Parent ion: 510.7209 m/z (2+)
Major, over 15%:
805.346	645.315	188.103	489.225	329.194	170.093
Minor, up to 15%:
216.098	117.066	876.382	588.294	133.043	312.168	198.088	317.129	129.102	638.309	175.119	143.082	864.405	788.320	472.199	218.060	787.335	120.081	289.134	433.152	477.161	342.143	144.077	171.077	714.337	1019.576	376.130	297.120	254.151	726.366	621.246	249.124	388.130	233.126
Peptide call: (cam)-SAC(cam)GVC(cam)PGR - 85%
PTMs: carbamidomethylation on the N-terminus, carbamidomethylation on C3 and carbamidomethylation on C6 | Bonds covered: 7 of 8 | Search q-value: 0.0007 | Protein: Large ribosomal subunit protein eL34 (Rpl34, Q9D1R9) | Position in protein: 44-52 | Observed mass: 1019.427 Da | Stretches of unproven order: P7-G8
Matched peaks: y1 175.119, y3 329.194, y4 489.225, y5 588.294, y6 645.315, y7 805.346, y8 876.382, b2 216.098, b3 376.130, b4 433.152, y3-NH3 312.168, y4-NH3 472.199, y7-NH3 788.320, b2-H2O 198.088, a1 117.066, a2 188.103, int. C(cam)G 218.060, int. C(cam)GV 317.129, int. C(cam)GVC(cam) 477.161, immonium C(cam) 133.043

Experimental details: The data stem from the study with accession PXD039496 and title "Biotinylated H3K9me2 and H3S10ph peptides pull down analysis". The sample under study is from Mus musculus. The enzyme used for digestion was trypsin. MS/MS acquired on Orbitrap Fusion Lumos. Where isotope peaks gave a fragment's charge, it was converted to its singly charged m/z.